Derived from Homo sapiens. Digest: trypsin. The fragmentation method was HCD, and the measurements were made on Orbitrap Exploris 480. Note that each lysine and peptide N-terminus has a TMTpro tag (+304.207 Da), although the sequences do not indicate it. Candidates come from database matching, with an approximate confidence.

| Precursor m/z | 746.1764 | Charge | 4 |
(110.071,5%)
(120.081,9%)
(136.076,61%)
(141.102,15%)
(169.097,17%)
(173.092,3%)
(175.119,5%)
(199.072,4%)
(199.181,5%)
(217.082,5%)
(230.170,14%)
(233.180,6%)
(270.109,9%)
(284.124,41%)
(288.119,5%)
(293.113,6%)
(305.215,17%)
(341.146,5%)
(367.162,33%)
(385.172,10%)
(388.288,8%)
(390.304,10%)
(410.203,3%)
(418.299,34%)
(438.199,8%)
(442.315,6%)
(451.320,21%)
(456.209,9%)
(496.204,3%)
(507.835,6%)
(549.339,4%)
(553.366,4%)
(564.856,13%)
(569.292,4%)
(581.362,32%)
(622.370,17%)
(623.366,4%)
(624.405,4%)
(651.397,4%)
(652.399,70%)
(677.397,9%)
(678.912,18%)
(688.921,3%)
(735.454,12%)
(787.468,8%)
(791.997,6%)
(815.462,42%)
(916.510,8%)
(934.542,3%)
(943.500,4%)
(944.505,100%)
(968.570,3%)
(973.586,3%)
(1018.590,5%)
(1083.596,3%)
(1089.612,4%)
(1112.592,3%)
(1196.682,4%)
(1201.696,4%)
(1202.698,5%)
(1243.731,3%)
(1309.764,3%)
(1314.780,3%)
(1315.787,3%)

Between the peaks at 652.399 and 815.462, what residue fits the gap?
Between the peaks lies a gap of 163.063, matching tyrosine (Y), for which the residue mass is 163.063.

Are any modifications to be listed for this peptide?
No, none.

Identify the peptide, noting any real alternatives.
* LYAYEPADTALLLDNMKK - confident, 99%

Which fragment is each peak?
136.076 immonium Y | 141.102 int(PA-CO) | 169.097 int(PA) | 173.092 int(TA) | 199.072 int(DT-H2O) | 217.082 int(DT) | 270.109 int(ADT-H2O) | 284.124 int(PAD) | 288.119 int(ADT) | 293.113 int(YE) | 305.215 cleaved tag | 385.172 int(PADT) | 390.304 a(1) | 418.299 b(1) | 442.315 y(2)^2+ | 451.320 y(1) | 456.209 int(PADTA) | 507.835 y(3)^2+ | 553.366 a(2) | 564.856 y(4)^2+ | 569.292 int(PADTAL) | 581.362 b(2) | 622.370 y(5)^2+ | 624.405 a(3) | 652.399 b(3) | 678.912 y(6)^2+ | 735.454 y(7)^2+ | 787.468 a(4) | 791.997 y(8)^2+ | 815.462 b(4) | 916.510 a(5) | 944.505 b(5) | 1112.592 b(7) | 1243.731 y(5)

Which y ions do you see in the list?
y1, y2, y3, y4, y5, y6, y7 and y8.